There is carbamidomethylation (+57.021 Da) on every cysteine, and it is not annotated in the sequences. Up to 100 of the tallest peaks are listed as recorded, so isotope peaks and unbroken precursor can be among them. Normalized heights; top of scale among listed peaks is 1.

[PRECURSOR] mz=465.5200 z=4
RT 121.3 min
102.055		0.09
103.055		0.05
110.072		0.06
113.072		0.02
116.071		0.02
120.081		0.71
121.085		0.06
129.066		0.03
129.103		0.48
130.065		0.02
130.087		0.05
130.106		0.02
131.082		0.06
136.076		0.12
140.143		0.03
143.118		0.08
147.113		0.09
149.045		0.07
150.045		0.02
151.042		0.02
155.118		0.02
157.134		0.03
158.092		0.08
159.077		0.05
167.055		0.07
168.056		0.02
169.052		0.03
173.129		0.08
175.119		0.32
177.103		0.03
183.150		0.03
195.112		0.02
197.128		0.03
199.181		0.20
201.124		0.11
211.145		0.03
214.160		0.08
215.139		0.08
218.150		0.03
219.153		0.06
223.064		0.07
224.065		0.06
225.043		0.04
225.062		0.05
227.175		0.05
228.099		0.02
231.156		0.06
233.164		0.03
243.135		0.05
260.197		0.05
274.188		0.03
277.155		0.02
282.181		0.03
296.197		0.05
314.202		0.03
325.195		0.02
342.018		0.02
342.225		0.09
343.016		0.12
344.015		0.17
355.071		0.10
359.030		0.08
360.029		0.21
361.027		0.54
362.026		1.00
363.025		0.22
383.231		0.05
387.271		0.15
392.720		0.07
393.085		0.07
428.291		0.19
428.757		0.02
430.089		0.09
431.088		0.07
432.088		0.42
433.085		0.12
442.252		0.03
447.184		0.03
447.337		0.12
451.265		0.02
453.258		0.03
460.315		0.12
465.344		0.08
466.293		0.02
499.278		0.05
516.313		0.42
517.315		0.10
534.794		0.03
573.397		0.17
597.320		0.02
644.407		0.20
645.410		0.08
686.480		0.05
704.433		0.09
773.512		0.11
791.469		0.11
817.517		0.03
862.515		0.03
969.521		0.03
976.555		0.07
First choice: RGKIEEAVNAFKELVR
Reliability: secure
Protein: Aspartyl/asparaginyl beta-hydroxylase (ASPH, Q12797) | Location: 354-369
Assigned peaks: 120.081 is imm F | 516.313 is y4 | 175.119 is y1 | 644.407 is y5 | 387.271 is y3 | 791.469 is y6 | 517.315 is y4 M+1 | 342.225 is b3 | 102.055 is imm E | 645.410 is y5 M+1 | 158.092 is y1-17 | 976.555 is y8 | 392.720 is b7(2+) | 121.085 is imm F M+1 | 219.153 is b4-18(2+) | 499.278 is b9(2+) | 862.515 is y7 | 274.188 is y2 | 442.252 is b8(2+) | 534.794 is b10(2+) | 325.195 is b3-17

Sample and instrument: Organism of origin: Homo sapiens. The sample: material: primary fibroblasts; treatment: untreated control; extract: nuclear protein fraction; method: LC-MS/MS Q Exactive, data-dependent, label-free. Cleavage enzyme: trypsin. Method used for fragmentation: HCD.